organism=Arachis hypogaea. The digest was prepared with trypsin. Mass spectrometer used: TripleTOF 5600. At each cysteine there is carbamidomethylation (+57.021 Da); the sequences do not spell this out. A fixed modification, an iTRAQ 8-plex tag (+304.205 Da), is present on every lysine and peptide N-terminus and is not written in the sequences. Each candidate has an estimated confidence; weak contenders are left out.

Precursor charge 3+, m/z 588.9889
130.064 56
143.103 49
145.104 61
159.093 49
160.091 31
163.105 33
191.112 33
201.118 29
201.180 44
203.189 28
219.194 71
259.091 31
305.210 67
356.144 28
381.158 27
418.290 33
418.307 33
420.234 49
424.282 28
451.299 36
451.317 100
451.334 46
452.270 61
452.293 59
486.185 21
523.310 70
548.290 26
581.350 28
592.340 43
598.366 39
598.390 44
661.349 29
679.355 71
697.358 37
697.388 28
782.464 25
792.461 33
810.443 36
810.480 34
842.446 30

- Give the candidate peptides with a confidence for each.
  FASSLLDEFK (prob. 0.99)

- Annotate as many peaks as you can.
  y1	451.317
y2	598.390
y4	842.446
b2	523.310
b4	697.388
b5	810.480
y2-NH3	581.350
b3-H2O	592.340
b5-H2O	792.461
a1	424.282

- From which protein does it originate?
  PUM-HD domain-containing protein (Ahy_B07g087746, A0A444YCV7), residues 647 to 656 (not unique: other genes encoding it, 1).

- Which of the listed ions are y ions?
  y1, y2 and y4.

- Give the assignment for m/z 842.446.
  That's y4 at m/z 842.446, in other words the last 4 residues (DEFK), charge 1+.

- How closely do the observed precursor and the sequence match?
  We calculate m/z 589.0046, so the error is -26.6 ppm.